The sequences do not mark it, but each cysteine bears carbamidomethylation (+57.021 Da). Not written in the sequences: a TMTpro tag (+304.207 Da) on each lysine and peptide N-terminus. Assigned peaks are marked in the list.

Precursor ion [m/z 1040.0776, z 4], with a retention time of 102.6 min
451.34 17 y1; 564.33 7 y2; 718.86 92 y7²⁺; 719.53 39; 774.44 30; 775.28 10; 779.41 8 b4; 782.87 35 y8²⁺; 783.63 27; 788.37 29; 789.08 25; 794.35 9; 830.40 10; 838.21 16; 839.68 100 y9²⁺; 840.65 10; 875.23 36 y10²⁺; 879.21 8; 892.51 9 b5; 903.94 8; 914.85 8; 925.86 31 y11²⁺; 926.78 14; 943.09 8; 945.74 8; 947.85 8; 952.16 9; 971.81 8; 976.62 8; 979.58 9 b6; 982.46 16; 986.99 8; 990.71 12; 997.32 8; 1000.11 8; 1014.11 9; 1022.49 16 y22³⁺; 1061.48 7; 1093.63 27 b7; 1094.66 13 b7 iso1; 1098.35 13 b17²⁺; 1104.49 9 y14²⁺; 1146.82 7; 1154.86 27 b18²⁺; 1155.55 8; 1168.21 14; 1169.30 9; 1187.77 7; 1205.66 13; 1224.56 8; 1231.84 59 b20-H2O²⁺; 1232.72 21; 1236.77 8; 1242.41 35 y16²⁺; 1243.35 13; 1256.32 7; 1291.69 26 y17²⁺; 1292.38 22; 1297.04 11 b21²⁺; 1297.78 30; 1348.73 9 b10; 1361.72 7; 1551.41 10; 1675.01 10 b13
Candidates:
1) ETPFLSNPGTNLVFEDEITALQPEVDKLK, probability 99%
Modifications: only the fixed ones | Chemical formula: C170[13C]21H305N37[15N]6O58 | Theoretical neutral mass: 4156.2765 Da | Error: +1.1 ppm | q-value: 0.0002 | Protein match: 5'-nucleotidase (NT5E, P21589) | Position in protein: 180-208 | Taxon: Homo sapiens | Neutral mass: 4156.281 Da | Stretches of unproven order: E1-F4, P8-T10, N11-L12, F14-E15, D16-E17, P23-K27

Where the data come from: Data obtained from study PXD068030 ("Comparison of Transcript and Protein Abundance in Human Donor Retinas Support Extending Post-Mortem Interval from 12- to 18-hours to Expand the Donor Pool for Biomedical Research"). The biological material was derived from Homo sapiens. Experimental condition: material: retina (macular punch inferior to fovea); mixed in multiplex: post-mortem interval 12 h and 18 h, 7 donors; fraction: high pH fraction 29% acetonitrile. Proteins were proteolysed with trypsin. How were the spectra acquired? On Orbitrap Eclipse, using CID. The fragment scans are low resolution (about ±0.5 m/z).